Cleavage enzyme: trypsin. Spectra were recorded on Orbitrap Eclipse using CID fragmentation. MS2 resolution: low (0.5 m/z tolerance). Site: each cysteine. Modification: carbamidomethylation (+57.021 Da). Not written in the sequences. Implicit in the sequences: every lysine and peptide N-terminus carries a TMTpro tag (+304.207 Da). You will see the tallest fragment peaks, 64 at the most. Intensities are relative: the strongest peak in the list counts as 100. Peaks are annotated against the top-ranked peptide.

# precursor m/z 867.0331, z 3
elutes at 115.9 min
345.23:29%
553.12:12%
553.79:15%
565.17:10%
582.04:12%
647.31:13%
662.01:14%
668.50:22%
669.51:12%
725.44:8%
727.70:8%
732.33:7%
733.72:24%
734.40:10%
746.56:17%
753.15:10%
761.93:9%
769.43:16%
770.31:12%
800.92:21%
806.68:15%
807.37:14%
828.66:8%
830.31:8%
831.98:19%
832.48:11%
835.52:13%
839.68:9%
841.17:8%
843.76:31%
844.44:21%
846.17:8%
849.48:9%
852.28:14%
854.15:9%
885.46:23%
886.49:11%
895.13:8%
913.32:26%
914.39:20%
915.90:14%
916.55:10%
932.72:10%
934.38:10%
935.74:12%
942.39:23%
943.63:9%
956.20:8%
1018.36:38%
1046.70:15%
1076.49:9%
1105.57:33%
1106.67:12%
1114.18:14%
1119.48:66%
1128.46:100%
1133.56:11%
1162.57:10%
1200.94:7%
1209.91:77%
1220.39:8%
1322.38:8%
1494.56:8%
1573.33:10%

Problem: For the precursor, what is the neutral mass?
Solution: 2598.077 Da. Working: subtract the proton mass 1.00728 from the m/z, then multiply by 3.

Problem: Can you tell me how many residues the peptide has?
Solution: Peptide length = 21 residues.

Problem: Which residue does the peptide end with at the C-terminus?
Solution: Tyrosine [Y].

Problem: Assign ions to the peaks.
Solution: 345.23 -> y2, 565.17 -> y4, 769.43 -> y6, 913.32 -> y8, 1076.49 -> y9, 1133.56 -> y10, 1220.39 -> y11, 1494.56 -> y14, 668.50 -> b3, 725.44 -> b4, 885.46 -> b5, 942.39 -> b6, 1105.57 -> b7, 1162.57 -> b8, 733.72 -> b11++, 843.76 -> b13++, 915.90 -> b15++, 1018.36 -> b17++, 1046.70 -> b18++, 1128.46 -> b19++, 1209.91 -> b20++, 669.51 -> b3 M+1, 886.49 -> b5 M+1, 1106.67 -> b7 M+1

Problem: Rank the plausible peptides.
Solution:
- SLYGCGYGCGSGYGSGFGYYY [99%]

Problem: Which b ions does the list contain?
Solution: b3, b4, b5, b6, b7, b8, b11, b13, b15, b17, b18, b19 and b20.